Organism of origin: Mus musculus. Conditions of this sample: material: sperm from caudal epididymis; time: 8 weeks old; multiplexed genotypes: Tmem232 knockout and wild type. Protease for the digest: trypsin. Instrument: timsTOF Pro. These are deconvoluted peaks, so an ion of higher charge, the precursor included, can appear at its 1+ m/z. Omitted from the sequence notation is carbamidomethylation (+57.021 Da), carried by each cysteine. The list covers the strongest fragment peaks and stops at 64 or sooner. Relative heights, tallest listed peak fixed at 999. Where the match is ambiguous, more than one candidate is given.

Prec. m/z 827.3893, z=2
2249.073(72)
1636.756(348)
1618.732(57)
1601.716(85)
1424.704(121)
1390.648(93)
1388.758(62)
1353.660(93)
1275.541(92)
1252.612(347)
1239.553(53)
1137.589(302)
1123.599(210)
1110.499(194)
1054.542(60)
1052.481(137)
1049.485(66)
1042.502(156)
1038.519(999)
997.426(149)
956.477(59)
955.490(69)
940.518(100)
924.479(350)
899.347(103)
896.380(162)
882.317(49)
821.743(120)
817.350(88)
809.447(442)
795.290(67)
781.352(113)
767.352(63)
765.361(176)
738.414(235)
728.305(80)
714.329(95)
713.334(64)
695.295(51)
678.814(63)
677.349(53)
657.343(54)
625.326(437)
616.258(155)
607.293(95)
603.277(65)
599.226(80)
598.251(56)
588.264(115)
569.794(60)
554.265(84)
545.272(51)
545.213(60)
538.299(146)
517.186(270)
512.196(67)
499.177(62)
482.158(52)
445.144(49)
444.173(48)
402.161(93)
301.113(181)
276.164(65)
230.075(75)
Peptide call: NDATDVNDALSYVTR
ID confidence: 99%
Mods: none
Formula: C68H108N20O28
Theoretical neutral mass: 1652.7642 Da
Mass error: -0.1 ppm
Matched intensity: 55%
Backbone bonds with an ion: 11 of 14
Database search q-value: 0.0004
Cleavage: one end was not made by the enzyme
Assigned peaks:
* 276.16 = y2
* 538.30 = y4
* 625.33 = y5
* 738.41 = y6
* 809.45 = y7
* 924.48 = y8
* 1038.52 = y9
* 1137.59 = y10
* 1252.61 = y11
* 1353.66 = y12
* 1424.70 = y13
* 230.08 = b2
* 301.11 = b3
* 402.16 = b4
* 517.19 = b5
* 616.26 = b6
* 499.18 = b5-H2O
* 598.25 = b6-H2O
* 599.23 = b6-NH3
* 899.35 = b9-NH3
* 588.26 = a6
* 444.17 = internal DVND